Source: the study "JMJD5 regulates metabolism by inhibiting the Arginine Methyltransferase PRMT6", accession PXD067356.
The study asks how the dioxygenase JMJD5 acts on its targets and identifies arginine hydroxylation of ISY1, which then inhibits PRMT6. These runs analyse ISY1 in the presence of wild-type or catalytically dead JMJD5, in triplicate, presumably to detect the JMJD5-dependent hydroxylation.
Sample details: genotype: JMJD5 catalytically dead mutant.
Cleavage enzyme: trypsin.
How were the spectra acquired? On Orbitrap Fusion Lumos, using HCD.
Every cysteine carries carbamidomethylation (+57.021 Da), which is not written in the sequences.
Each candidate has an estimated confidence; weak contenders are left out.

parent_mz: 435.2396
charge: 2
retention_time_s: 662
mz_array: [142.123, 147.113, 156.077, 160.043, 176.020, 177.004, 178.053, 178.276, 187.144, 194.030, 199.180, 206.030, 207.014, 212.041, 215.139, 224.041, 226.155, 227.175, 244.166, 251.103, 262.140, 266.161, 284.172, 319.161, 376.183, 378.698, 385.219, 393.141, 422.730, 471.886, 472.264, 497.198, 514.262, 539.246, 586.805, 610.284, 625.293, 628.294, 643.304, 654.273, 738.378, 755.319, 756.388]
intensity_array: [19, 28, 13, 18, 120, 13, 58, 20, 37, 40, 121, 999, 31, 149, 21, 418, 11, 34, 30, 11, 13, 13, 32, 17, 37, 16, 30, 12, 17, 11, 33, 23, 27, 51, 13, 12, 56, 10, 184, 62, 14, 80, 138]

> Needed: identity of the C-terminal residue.
K = lysine.

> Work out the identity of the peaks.
643.304 -> y(5), 756.388 -> y(6), 199.180 -> a(2), 625.293 -> y(5)-H2O, 227.175 -> b(2), 284.172 -> y(2), 385.219 -> y(3), 147.113 -> y(1), 514.262 -> y(4), 497.198 -> internal-EETH, 378.698 -> y(6)^2+, 738.378 -> y(6)-H2O, 266.161 -> y(2)-H2O

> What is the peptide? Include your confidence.
ILEETHK
How sure: almost certain
Runners-up: none
Likely co-fragmented peptide: ITDYGGDK (2+), giving 215.139 -> b(2), 262.140 -> y(2), 319.161 -> y(3), 376.183 -> y(4), 539.246 -> y(5), 654.273 -> y(6), 755.319 -> y(7)